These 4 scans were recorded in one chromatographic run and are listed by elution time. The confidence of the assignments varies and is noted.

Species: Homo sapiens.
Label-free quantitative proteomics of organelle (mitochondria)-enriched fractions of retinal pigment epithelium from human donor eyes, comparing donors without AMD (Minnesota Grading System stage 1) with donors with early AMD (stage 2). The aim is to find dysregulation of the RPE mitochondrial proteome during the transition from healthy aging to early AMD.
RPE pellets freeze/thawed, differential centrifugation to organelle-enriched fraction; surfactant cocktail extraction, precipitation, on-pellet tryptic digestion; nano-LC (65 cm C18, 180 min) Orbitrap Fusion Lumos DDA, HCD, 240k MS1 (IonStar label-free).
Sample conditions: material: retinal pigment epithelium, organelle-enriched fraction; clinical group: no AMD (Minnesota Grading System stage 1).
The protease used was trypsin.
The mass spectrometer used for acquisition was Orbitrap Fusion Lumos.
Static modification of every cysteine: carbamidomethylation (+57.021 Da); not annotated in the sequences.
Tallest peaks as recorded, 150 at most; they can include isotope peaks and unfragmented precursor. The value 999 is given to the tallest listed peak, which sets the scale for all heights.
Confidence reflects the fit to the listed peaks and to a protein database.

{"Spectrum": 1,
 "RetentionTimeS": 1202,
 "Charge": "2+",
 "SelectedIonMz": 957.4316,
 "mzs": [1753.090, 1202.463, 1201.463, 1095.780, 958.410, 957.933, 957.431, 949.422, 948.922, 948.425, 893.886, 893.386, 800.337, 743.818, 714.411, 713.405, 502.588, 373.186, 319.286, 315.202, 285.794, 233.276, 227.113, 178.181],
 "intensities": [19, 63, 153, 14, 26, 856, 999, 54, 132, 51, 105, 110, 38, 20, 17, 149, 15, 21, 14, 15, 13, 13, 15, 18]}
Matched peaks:
ion	m/z
y3 +PAK	315.202
y6 +QRN	713.405
b3 +SRE	373.186
b10	1201.463
b13^2 +QRN	800.337
b2-NH3	227.113
precursor-H2O^2	948.425
precursor-NH3^2	948.922
precursor^2	957.431
y6 isotope	714.411
precursor-NH3^2 isotope	949.422
precursor^2 isotope	957.933
b10 isotope	1202.463
Sequence: SRENPEEDEDQRNPAK, probability 60%

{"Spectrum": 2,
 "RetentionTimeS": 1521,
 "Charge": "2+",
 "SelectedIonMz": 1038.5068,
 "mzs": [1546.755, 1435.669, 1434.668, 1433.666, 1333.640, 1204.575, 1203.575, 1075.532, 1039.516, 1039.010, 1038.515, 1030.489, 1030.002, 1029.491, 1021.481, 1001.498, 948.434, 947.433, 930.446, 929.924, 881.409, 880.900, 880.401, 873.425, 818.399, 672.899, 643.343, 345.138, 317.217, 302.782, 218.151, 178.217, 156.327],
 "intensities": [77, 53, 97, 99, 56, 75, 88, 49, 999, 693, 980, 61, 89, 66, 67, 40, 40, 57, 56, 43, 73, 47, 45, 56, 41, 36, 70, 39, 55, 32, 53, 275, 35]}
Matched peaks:
ion	m/z
y2 +AK	218.151
y3 +V	317.217
y8	818.399
y9 +E	947.433
y10 +K	1075.532
y12 +GA	1203.575
y14 +TE	1433.666
y15 +L	1546.755
y18^2 +GSA	881.409
b7	643.343
b9 +TE	873.425
b10 +G	930.446
b11 +A	1001.498
b18^2	880.401
b19^2 +V	929.924
precursor-H2O^2	1029.491
int. EGSA	345.138
b18^2 isotope	880.900
y9 isotope	948.434
precursor-H2O^2 isotope	1030.002
y12 isotope	1204.575
y14 isotope	1434.668
y14 2nd isotope	1435.669
Sequence: GKEGSALTEGAKEEGGEEVAK, probability 90%
Modifications: none | Share of listed intensity explained: 30% | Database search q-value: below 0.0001 | Protein match: Band 4.1-like protein 3 (EPB41L3, Q9Y2J2)

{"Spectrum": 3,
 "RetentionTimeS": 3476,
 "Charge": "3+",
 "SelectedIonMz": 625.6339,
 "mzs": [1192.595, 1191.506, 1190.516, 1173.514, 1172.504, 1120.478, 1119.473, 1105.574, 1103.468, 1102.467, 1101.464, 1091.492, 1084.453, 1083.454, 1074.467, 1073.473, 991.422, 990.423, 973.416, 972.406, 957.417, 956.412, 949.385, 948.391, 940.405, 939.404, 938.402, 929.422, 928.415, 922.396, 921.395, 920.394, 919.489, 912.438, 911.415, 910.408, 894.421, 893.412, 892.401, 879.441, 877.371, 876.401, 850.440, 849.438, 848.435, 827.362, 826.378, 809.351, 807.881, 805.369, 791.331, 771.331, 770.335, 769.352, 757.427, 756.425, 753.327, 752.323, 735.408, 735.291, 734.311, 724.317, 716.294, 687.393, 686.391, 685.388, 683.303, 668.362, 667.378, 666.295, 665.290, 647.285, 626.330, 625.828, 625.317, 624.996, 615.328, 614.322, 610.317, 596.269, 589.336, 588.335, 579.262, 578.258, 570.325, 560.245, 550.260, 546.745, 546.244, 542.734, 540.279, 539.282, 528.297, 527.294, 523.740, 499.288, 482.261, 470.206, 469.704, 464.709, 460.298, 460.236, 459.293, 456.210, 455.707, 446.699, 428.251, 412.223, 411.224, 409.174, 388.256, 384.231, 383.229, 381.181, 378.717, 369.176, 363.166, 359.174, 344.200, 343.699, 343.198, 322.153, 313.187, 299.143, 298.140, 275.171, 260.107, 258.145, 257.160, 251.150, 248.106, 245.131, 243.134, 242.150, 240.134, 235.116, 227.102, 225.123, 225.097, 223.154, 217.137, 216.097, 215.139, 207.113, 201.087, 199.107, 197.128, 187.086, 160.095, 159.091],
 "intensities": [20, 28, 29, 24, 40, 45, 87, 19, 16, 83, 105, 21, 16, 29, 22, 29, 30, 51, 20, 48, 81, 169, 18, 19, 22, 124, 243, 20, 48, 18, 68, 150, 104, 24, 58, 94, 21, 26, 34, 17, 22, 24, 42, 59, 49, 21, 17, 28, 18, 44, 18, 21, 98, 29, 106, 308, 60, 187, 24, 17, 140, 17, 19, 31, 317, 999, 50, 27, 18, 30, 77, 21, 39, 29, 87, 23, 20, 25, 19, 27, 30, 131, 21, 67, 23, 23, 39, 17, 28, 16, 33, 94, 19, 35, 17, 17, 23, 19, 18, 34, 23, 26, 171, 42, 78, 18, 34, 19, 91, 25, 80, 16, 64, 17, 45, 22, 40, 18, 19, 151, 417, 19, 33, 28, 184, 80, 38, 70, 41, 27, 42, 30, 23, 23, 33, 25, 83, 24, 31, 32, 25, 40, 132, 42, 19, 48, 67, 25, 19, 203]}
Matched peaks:
ion	m/z
y2 +QK	275.171
y3 +L	388.256
y4 +A	459.293
y5 +E	588.335
y6 +P	685.388
y6^2	343.198
y7 +A	756.425
y7^2	378.717
y8 +Y	919.489
y9 +W	1105.574
y10 +S	1192.595
b2 +EL	243.134
b5 +ESH	596.269
b6 +S	683.303
b7 +S	770.335
b8 +W	956.412
b9 +Y	1119.473
b9^2	560.245
b10 +A	1190.516
y2-H2O	257.160
y2-NH3	258.145
y5-H2O	570.325
y6-H2O	667.378
y6-NH3	668.362
y14-H2O^2	807.881
b2-H2O	225.123
b5-H2O	578.258
b6-H2O	665.290
b7-H2O	752.323
b8-H2O	938.402
b8-H2O^2	469.704
b9-H2O	1101.464
b10-H2O	1172.504
a2	215.139
a8	928.415
int. PE-CO	199.107
int. EA	201.087
int. SH	225.097
int. PE	227.102
int. LQ	242.150
int. APE	298.140
int. ALQ	313.187
int. APEA	369.176
int. PEAL	411.224
int. PEALQ	539.282
Imm-W	159.091
Imm-W isotope	160.095
int. APE isotope	299.143
y6^2 isotope	343.699
y6^2 2nd isotope	344.200
y4 isotope	460.298
b8-H2O^2 isotope	470.206
b5-H2O isotope	579.262
y5 isotope	589.336
b6-H2O isotope	666.295
y6 isotope	686.391
y6 2nd isotope	687.393
b7-H2O isotope	753.327
y7 isotope	757.427
b7 isotope	771.331
a8 isotope	929.422
b8-H2O isotope	939.404
b8-H2O 2nd isotope	940.405
b8 isotope	957.417
b9-H2O isotope	1102.467
b9-H2O 2nd isotope	1103.468
b9 isotope	1120.478
b10-H2O isotope	1173.514
Sequence: ELESHSSWYAPEALQK, probability 99%
Modifications: none | Share of listed intensity explained: 69% | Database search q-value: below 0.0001 | Protein match: Stromal interaction molecule 1 (STIM1, Q13586)

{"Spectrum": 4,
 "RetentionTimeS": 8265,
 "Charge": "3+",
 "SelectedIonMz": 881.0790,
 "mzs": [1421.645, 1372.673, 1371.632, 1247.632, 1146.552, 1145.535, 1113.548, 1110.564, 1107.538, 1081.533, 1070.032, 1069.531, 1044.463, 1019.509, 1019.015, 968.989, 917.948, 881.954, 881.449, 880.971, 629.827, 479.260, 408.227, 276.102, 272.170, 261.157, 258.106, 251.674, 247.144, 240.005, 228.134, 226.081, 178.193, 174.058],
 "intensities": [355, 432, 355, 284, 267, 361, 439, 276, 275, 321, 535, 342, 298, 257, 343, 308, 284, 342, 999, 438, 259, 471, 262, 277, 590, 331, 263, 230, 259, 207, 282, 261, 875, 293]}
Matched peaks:
ion	m/z
y2 +NK	261.157
y3 +F	408.227
y4 +A	479.260
y9	1107.538
y15^2	917.948
y17^2 +TT	1019.015
y18^2 +T	1069.531
b1 +(+42.01)-M	174.058
b12	1421.645
b10-H2O	1145.535
y17^2 isotope	1019.509
y18^2 isotope	1070.032
Sequence: (+42.01)-MENSTTTISREELEELQEAFNK, probability 90%
Modifications: acetylation on the N-terminus | Share of listed intensity explained: 33% | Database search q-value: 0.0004 | Protein match: Plastin-1 (PLS1, Q14651)